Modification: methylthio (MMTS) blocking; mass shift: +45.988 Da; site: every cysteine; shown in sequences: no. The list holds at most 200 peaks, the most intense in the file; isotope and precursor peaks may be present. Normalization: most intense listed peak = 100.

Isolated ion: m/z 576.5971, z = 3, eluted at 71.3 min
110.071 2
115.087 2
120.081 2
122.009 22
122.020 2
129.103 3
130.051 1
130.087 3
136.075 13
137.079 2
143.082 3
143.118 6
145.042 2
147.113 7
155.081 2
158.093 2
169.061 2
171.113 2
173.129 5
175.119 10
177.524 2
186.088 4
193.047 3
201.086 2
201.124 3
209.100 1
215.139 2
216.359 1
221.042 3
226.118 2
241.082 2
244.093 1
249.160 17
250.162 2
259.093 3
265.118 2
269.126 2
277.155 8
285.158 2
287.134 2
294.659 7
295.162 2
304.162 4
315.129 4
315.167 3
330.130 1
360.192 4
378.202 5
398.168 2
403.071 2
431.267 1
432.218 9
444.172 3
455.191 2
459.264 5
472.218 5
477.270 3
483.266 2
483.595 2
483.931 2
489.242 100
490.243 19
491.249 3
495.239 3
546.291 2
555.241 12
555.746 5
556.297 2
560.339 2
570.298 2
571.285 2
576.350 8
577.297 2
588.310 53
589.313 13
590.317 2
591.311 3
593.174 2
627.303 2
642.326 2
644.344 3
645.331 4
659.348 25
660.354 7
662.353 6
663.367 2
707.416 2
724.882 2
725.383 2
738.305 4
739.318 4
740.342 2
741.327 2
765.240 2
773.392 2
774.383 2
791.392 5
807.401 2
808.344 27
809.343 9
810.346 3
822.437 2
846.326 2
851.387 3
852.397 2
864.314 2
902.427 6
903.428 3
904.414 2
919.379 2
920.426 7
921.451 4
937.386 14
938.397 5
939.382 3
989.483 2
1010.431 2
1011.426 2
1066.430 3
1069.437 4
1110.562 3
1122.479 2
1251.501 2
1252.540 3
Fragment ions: 175.119 (y1) | 304.162 (y2) | 432.218 (y3) | 489.242 (y4) | 588.310 (y5) | 294.659 (y5^2+) | 659.348 (y6) | 808.344 (y7) | 937.386 (y8) | 1066.430 (y9) | 1251.501 (y11) | 277.155 (b2) | 378.202 (b3) | 477.270 (b4) | 591.311 (b5) | 662.353 (b6) | 791.392 (b7) | 1069.437 (b9) | 158.093 (y1-NH3) | 287.134 (y2-NH3) | 472.218 (y4-NH3) | 570.298 (y5-H2O) | 571.285 (y5-NH3) | 642.326 (y6-NH3) | 919.379 (y8-H2O) | 360.192 (b3-H2O) | 459.264 (b4-H2O) | 644.344 (b6-H2O) | 902.427 (b8-H2O) | 249.160 (a2) | 143.118 (int AV-CO) | 171.113 (int AV) | 173.129 (int TV-CO) | 186.088 (int NA) | 193.047 (int CA-CO) | 201.086 (int AE) | 201.124 (int TV) | 221.042 (int CA) | 241.082 (int EE-H2O) | 259.093 (int EE) | 265.118 (int YT) | 285.158 (int VNA) | 315.129 (int NAE) | 315.167 (int TVN) | 330.130 (int AEE) | 444.172 (int NAEE) | 136.075 (immonium Y) | 137.079 (immonium Y isotope) | 250.162 (a2 isotope) | 295.162 (y5^2+ isotope) | 490.243 (y4 isotope) | 491.249 (y4 2nd isotope) | 589.313 (y5 isotope) | 590.317 (y5 2nd isotope) | 660.354 (y6 isotope) | 809.343 (y7 isotope) | 810.346 (y7 2nd isotope) | 903.428 (b8-H2O isotope) | 938.397 (y8 isotope)
Proposed peptides:
1. LYTVNAEECAVGQER - confident
Molecular formula: C71H114N20O26S2; Theoretical neutral mass: 1726.7655 Da; Precursor mass error: +2.3 ppm; Cleavages seen: 13 of 14; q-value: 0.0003; Taxon: Rattus norvegicus

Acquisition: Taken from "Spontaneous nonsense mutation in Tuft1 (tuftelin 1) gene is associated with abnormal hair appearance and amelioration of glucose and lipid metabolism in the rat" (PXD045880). The analysed material came from Rattus norvegicus. Experimental condition: strain: BXH6 recombinant inbred; material: liver; genotype: Tuft1 nonsense mutant. The peptides result from digestion with trypsin. The instrument was Orbitrap Exploris 480, and the fragmentation method was HCD.